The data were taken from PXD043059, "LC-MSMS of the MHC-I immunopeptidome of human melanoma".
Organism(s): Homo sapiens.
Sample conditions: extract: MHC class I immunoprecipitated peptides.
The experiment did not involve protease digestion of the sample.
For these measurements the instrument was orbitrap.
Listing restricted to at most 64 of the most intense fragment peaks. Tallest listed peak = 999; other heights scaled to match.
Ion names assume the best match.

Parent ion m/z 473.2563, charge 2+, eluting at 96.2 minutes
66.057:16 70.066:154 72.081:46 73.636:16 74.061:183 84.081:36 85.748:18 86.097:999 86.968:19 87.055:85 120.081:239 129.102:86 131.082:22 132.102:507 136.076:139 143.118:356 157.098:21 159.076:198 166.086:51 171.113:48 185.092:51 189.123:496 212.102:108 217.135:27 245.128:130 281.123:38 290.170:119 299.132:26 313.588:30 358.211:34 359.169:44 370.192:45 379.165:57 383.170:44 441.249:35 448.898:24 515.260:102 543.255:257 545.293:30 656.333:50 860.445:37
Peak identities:
132.10: y1 +L
189.12: y2 +G
290.17: y3 +T
185.09: b2 +SP
299.13: b3 +N
543.26: b5 +PF
656.33: b6 +I
171.11: y2-H2O
281.12: b3-H2O
379.17: b4-NH3
157.10: a2
515.26: a5
131.08: internal TG-CO
159.08: internal TG
212.10: internal PN
217.14: internal PF-CO
245.13: internal PF
358.21: internal PFI
359.17: internal NPF
70.07: imm(P)
74.06: imm(T)
86.10: imm(L/I)
87.06: imm(N)
120.08: imm(F)
Interpretation: SPNPFITGL (very high)
Mods: none
Chemical formula: C44H68N10O13
Mass error: +1.4 ppm
Matched intensity: 80%
Backbone bonds with an ion: 6 of 8
Species: Homo sapiens
Precursor neutral mass: 944.498 Da
Order taken from the database: S1-P2, P4-F5